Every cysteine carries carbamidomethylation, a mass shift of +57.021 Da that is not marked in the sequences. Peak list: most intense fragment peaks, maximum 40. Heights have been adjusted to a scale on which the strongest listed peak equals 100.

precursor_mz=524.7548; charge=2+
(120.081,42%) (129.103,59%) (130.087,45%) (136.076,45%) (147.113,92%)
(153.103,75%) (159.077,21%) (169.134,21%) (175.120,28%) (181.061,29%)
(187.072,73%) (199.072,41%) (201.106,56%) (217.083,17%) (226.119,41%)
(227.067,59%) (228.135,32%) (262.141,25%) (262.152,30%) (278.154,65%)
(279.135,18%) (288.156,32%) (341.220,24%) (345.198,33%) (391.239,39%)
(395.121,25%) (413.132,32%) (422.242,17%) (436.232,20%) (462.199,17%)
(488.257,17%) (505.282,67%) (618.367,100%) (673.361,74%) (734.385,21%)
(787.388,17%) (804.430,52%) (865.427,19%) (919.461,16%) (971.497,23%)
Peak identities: 147.113 -> y1 +K; 278.154 -> y2 +M; 391.239 -> y3 +L; 505.282 -> y4 +N; 618.367 -> y5 +L; 804.430 -> y7 +GE; 919.461 -> y8 +D; 129.103 -> y1-H2O; 130.087 -> y1-NH3; 488.257 -> y4-NH3; 227.067 -> b2-H2O; 413.132 -> b4-H2O; 217.083 -> a2; 341.220 -> internal-LNL
Best candidate: EDGELNLMK
Conf.: confident, 99%
Chemical formula: C43H73N11O17S
Calculated mass: 1047.4907 Da
Matched intensity: 44%
Bond coverage: 7 of 8
Protein: FACT complex subunit SPT16 (SUPT16H, Q9Y5B9)
Taxon: Homo sapiens
Neutral mass: 1047.495 Da
Order not fixed by the main ion series: G3-E4

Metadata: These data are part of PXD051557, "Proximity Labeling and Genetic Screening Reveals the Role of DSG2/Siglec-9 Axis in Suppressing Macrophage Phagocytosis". The specimen is from Homo sapiens. Sample conditions: strain: A375 melanoma cell line; material: cells; extract: streptavidin enrichment of biotinylated proteins. The protease used was trypsin. Peptides were fragmented with HCD and the spectra were recorded on Q Exactive.